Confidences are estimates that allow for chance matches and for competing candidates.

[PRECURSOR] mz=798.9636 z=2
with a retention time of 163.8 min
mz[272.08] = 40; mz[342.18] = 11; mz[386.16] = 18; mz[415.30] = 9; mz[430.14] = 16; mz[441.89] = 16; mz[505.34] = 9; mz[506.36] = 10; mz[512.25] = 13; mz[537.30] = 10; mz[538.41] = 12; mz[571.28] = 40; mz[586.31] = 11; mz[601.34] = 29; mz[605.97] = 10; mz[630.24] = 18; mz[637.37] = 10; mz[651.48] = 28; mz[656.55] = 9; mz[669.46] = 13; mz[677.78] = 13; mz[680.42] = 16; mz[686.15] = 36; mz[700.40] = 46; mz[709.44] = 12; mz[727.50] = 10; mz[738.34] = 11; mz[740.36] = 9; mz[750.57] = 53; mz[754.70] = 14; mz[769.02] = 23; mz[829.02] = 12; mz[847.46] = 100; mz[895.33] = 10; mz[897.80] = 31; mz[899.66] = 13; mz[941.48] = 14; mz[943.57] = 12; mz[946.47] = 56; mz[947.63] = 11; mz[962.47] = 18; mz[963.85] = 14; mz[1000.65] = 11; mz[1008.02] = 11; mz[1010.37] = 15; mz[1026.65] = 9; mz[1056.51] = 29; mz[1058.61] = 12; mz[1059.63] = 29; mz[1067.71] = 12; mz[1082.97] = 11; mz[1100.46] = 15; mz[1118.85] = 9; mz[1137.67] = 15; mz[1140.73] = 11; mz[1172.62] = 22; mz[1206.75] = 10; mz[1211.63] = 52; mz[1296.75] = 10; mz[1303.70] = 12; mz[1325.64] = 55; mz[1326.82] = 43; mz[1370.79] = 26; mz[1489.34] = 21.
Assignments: 272.08 y2, 386.16 y3, 538.41 b5, 571.28 y5, 637.37 y11 2+, 651.48 b6, 686.15 y12 2+, 700.40 y6, 750.57 b7, 847.46 y7, 897.80 b8, 946.47 y8, 947.63 y8 13C, 1026.65 b9, 1059.63 y9, 1140.73 b10, 1172.62 y10, 1211.63 b11, 1325.64 b12, 1326.82 b12 13C, 1370.79 y12
Rank 1: IIPTLLVFENANPR - high
Mods: none; Formula: C74H121N19O20; Calculated monoisotopic mass: 1595.9035 Da; Error: +5.7 ppm; Share of listed intensity explained: 56%; Source protein: Thioredoxin-like family protein (CGC20_3150, A0A3Q8IG90); Residues: 113-126; Residues whose order the peaks leave open: P13-R14

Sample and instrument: organism=Leishmania donovani. The sample: strain: HU3; material: promastigote cells; time: mid-logarithmic growth phase; medium: RPMI with 10% fetal bovine serum and hemin. Digestion was done with trypsin. MS used: LTQ Orbitrap Velos. Low-resolution MS/MS; allow 0.5 m/z on fragment masses.